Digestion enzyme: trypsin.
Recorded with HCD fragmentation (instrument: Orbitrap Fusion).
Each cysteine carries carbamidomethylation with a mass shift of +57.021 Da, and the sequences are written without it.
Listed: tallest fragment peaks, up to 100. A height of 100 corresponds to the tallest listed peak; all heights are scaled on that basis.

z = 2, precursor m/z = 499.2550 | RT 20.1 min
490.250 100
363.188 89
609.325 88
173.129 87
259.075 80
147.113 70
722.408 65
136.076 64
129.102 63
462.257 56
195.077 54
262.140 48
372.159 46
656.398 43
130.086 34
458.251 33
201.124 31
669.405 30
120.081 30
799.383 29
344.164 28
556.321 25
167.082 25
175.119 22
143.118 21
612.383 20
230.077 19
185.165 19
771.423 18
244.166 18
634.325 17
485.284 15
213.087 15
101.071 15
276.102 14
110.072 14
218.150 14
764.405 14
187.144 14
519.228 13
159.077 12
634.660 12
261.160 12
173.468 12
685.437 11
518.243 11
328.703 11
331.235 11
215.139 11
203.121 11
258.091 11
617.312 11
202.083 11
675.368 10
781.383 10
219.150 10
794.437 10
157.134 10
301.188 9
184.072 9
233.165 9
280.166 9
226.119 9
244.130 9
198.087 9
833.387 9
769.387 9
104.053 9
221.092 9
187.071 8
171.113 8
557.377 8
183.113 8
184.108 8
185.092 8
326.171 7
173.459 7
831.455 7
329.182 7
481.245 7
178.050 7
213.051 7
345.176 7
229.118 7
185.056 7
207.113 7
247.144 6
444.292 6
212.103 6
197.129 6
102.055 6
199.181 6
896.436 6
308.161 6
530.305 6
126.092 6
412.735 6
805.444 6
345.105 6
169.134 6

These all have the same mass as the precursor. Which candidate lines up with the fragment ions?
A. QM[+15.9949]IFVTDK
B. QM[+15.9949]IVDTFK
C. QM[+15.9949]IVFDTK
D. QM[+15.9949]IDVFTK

A, QM[+15.9949]IFVTDK. b and y ions matched: 7 for A, 4 for B, 5 for C and 4 for D.

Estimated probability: 99%
Ion assignments:
101.071,a1+
104.053,imm(M)
120.081,imm(F)
129.102,y1-H2O+
130.086,y1-NH3+
147.113,y1+
173.129,internal VT-CO
183.113,internal VT-H2O
201.124,internal VT
212.103,b2-CH4SO+
219.150,internal FV-CO
233.165,internal IF-CO
244.130,y2-H2O+
247.144,internal FV
258.091,b2-H2O+
259.075,b2-NH3+
261.160,internal IF
262.140,y2+
276.102,b2+
345.176,y3-H2O+
363.188,y3+
372.159,b3-NH3+
462.257,y4+
490.250,precursor-H2O++
518.243,b4-H2O+
519.228,b4-NH3+
609.325,y5+
617.312,b5-H2O+
722.408,y6+
805.444,y7-CH4SO+
833.387,b7-H2O+